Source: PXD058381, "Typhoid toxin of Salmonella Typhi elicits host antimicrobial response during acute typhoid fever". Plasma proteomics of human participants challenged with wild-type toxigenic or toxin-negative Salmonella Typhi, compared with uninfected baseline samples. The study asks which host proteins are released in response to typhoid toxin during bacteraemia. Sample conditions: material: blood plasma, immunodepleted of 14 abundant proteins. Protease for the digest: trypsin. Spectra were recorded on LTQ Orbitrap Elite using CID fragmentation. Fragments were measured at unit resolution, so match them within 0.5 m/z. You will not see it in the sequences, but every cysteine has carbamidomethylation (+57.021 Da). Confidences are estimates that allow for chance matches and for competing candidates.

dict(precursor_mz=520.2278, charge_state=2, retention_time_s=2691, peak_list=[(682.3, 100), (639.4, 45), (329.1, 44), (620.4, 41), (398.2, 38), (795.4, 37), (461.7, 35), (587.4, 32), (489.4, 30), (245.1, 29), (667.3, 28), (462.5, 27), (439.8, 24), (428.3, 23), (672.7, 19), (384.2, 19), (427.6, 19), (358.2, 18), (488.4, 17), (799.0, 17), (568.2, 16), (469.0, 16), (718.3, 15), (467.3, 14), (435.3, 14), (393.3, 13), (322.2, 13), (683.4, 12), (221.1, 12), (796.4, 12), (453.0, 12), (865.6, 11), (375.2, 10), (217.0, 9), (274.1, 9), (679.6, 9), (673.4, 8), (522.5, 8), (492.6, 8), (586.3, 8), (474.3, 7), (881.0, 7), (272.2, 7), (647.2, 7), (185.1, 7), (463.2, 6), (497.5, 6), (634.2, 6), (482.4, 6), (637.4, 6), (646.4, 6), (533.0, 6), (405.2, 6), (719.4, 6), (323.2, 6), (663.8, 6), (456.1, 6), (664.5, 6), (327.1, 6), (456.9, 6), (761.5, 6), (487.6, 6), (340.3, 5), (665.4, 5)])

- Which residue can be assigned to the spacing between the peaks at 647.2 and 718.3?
  The distance between the peaks is 71.1, which fits the residue mass of alanine (A), 71.0.

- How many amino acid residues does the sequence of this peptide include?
  8 amino acid residues.

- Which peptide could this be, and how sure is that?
  * DEICEAFR - almost certain, 99%

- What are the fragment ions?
  217.0 -> a2, 245.1 -> b2, 322.2 -> y2, 340.3 -> b3-H2O, 358.2 -> b3, 375.2 -> y3-H2O, 393.3 -> y3, 398.2 -> y6(2+), 647.2 -> b5, 682.3 -> y5, 683.4 -> y5+i, 718.3 -> b6, 719.4 -> b6+i, 795.4 -> y6, 796.4 -> y6+i

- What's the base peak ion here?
  For m/z 682.3, the assignment is y5: the last 5 residues (CEAFR), charge 1+.

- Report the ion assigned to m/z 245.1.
  The ion b2 accounts for m/z 245.1: the first 2 residues (DE), charge 1+.

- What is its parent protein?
  Vitamin D-binding protein (GC, P02774), residues 142 to 149 (shared; other genes: 1).

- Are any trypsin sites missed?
  None present.